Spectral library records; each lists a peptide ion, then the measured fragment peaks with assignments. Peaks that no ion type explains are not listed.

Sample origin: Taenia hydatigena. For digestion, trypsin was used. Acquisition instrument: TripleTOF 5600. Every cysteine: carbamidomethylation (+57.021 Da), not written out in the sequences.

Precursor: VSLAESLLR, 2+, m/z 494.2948
159.115	8	a2+
173.130	8	int(SL-CO)
175.120	9	y1+
187.111	9	b2+
201.124	9	int(SL)
282.179	14	b3-H2O+
288.200	11	y2+
300.189	6	b3+
371.230	6	b4+
401.253	4	y7++
401.291	8	y3+
488.314	29	y4+
600.341	4	y5-NH3+
617.362	35	y5+
670.399	5	y6-H2O+
688.393	100	y6+
801.482	50	y7+
870.513	9	y8-H2O+
888.510	32	y8+
Confidence: confident